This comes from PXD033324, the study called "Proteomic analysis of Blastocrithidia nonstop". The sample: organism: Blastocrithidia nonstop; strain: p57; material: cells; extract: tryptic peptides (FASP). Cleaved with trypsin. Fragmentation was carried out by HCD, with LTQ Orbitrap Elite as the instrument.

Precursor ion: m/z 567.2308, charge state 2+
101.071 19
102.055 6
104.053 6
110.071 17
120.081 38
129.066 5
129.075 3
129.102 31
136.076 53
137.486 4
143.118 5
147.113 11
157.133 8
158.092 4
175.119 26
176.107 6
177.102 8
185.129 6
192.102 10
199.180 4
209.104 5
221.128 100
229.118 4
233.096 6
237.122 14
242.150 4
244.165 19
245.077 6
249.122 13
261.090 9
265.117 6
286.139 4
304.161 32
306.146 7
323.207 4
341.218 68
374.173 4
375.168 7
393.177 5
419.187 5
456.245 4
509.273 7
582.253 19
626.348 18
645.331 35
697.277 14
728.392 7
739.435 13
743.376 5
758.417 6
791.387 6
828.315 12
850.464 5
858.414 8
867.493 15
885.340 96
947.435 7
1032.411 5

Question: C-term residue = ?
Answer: It is arginine (R).

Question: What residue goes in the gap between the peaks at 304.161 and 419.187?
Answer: Spacing 115.026 -> aspartate (D), residue mass 115.027.

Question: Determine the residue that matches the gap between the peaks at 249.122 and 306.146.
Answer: The residue mass of glycine (G) is 57.021, which matches the gap of 57.024.

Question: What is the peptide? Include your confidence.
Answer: TFGMDYDER, 0.99

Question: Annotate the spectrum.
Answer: a2 = 221.13, y7 = 885.34, imm(Y) = 136.08, imm(F) = 120.08, y2 = 304.16, y1 = 175.12, y4 = 582.25, y5 = 697.28, b2 = 249.12, y6 = 828.32, b3 = 306.15, imm(M) = 104.05, imm(E) = 102.06, internal DE = 245.08, y3 = 419.19, y8 = 1032.41, y1-17 = 158.09

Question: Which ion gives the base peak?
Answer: The signal at m/z 221.128 is annotated a2: the first 2 residues (TF), charge 1+, minus CO.

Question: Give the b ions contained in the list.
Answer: b2 and b3.